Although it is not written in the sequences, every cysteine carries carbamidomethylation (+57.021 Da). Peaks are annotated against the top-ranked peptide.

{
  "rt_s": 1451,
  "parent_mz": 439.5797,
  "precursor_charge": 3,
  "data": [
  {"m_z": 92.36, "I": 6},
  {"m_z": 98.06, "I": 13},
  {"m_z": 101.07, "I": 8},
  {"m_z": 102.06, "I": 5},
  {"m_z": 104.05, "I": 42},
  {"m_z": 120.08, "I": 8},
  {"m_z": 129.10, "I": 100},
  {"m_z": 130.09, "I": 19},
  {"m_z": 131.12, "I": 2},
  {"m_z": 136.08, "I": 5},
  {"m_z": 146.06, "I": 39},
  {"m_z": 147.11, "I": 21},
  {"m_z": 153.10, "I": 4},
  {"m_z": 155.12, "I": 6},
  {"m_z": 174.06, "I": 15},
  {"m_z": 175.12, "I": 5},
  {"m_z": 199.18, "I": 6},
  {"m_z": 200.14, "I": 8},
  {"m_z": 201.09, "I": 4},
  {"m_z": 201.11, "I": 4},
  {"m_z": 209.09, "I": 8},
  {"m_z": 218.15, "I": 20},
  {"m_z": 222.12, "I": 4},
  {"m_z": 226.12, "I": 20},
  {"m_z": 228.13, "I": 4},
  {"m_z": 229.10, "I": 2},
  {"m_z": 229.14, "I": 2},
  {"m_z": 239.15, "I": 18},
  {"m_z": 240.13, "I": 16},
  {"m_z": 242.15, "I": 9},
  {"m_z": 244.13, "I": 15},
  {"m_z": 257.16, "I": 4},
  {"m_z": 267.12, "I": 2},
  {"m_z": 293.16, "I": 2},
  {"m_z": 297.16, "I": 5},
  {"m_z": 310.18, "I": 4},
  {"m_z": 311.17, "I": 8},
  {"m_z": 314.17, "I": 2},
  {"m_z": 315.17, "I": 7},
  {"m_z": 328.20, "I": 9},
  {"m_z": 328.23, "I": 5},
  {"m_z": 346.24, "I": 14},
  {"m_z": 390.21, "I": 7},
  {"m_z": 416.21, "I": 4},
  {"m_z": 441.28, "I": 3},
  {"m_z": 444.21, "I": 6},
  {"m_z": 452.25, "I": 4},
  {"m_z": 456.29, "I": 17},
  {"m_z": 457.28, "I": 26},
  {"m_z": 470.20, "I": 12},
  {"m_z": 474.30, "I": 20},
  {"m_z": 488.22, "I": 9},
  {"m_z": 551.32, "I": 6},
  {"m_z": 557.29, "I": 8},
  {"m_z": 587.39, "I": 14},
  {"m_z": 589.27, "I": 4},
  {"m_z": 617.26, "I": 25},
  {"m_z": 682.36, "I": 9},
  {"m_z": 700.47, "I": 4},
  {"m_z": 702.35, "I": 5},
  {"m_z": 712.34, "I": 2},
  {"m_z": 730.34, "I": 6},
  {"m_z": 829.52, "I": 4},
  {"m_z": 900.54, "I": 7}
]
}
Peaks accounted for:
imm(Q) 101.07
imm(E) 102.06
imm(M) 104.05
y1-H2O 129.10
y1-NH3 130.09
a1 146.06
y1 147.11
b1 174.06
y2-H2O 200.14
int. AE 201.09
b3++ 209.09
y2 218.15
y4-NH3++ 229.14
int. IQ 242.15
int. DK 244.13
int. QK 257.16
int. AEL 314.17
int. DKA 315.17
int. QKA 328.20
y3-H2O 328.23
y3 346.24
int. IQKA 441.28
int. DKAE 444.21
y4-H2O 456.29
y4-NH3 457.28
b4-H2O 470.20
y4 474.30
b4 488.22
y5 587.39
a5 589.27
b5 617.26
y6 700.47
a6 702.35
b6-H2O 712.34
b6 730.34
y7 829.52
y8 900.54
Potential peptides:
#1 [Acetyl]-MDKAELIQKAK [very high]
Modifications: acetylation on the N-terminus | Molecular formula: C57H101N15O18S | Calculated mass: 1315.7170 Da | Mass error: +0.2 ppm | Bonds covered: 9 of 10 | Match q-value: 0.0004 | Protein match: 14-3-3 protein theta (1433B, B5XDE4) | Protein's organism: Salmo salar | Neutral mass: 1315.717 Da | Residues the ladder does not order: D2-K3

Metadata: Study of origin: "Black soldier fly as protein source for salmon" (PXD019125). The sample was sourced from Salmo salar. Enzyme used for proteolysis: trypsin. Acquired on Q Exactive with HCD.